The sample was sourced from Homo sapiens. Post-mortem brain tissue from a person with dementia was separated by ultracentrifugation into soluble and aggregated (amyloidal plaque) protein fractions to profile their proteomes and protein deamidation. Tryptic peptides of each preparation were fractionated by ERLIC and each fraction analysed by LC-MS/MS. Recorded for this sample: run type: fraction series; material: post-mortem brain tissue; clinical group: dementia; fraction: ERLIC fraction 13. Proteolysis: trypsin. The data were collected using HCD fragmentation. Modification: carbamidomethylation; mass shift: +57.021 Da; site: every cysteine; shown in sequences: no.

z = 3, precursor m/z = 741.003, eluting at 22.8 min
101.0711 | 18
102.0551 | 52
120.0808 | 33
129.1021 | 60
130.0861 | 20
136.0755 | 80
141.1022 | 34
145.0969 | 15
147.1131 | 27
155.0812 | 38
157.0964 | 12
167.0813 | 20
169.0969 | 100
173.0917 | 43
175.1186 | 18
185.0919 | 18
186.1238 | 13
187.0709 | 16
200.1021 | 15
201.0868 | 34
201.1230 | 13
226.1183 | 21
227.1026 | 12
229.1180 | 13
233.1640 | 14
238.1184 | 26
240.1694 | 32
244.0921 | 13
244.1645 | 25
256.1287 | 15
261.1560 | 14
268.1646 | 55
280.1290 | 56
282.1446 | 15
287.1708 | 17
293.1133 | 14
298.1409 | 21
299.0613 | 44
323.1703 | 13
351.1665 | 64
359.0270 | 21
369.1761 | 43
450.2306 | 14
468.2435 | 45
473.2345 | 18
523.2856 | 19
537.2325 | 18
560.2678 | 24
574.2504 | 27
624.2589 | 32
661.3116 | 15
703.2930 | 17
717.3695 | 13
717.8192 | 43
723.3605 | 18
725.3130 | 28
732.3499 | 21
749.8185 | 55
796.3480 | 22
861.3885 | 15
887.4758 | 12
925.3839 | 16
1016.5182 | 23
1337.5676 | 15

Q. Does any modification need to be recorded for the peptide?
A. Yes, namely oxidation on M21.

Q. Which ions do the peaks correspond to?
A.
147.1131 → y1
351.1665 → y3
537.2325 → y5
624.2589 → y6
725.3130 → y7
796.3480 → y8
925.3839 → y9
749.8185 → y14^2
201.0868 → b2
298.1409 → b3
369.1761 → b4
468.2435 → b5
723.3605 → b8
129.1021 → y1-H2O
130.0861 → y1-NH3
287.1708 → y3-CH4SO
473.2345 → y5-CH4SO
560.2678 → y6-CH4SO
661.3116 → y7-CH4SO
732.3499 → y8-CH4SO
861.3885 → y9-CH4SO
717.8192 → y14-CH4SO^2
280.1290 → b3-H2O
450.2306 → b5-H2O
102.0551 → a1
173.0917 → a2
238.1184 → PSA-H2O internal
244.0921 → GEG internal
256.1287 → PSA internal
268.1646 → PAV internal
282.1446 → PPS internal
523.2856 → PAVPSA internal
574.2504 → PPSYE internal
703.2930 → PPSYEE internal
136.0755 → imm(Y)

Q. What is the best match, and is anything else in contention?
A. EAPAVPSAPPSYEEATSGEGM[Oxidation]K, probability 99%

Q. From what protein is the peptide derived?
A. Protein lifeguard 2 (FAIM2, Q9BWQ8), residues 27 to 48.

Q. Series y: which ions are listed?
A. y1, y3, y5, y6, y7, y8, y9 and y14.